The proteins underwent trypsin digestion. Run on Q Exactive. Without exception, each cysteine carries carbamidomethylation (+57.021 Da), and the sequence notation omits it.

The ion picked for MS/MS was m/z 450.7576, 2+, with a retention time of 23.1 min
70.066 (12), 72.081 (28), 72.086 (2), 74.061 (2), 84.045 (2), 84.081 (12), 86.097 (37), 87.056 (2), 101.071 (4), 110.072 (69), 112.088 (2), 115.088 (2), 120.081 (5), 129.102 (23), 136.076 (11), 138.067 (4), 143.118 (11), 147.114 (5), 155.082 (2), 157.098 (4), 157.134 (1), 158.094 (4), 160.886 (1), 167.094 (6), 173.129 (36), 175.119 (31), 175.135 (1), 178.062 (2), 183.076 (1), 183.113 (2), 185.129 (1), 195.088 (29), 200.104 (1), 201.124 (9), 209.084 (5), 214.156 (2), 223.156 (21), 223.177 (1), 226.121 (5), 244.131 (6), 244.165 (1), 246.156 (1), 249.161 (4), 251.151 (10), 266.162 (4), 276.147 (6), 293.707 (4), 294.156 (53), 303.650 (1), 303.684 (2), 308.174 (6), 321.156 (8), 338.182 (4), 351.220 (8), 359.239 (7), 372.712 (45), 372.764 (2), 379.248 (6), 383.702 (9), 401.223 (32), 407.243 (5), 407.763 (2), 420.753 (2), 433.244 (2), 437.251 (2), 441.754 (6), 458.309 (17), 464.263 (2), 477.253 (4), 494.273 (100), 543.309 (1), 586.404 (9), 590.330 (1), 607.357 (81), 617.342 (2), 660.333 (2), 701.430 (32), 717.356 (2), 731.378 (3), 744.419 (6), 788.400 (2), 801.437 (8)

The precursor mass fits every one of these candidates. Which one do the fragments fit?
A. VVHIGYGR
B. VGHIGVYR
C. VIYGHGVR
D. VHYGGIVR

Answer: B
Matched b and y ion counts: 3 for A, 13 for B, 4 for C and 3 for D.

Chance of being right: 99%
Fragment ions:
mz,ion
72.081,V immonium
86.097,L/I immonium
110.072,H immonium
112.088,R-NH3 immonium
129.102,a2
136.076,Y immonium
157.098,b2
158.094,y1-NH3
167.094,internal-GH-CO
175.119,y1
195.088,internal-GH
223.156,internal-HI-CO
251.151,internal-HI
266.162,a3
276.147,b3-H2O
294.156,b3
308.174,internal-GHI
321.156,y2-NH3
338.182,y2
372.712,y6++
379.248,a4
401.223,y7++
407.243,b4
433.244,internal-IGVY
437.251,y3
441.754,p-H2O++
464.263,b5
494.273,y4
590.330,y5-NH3
607.357,y5
744.419,y6
801.437,y7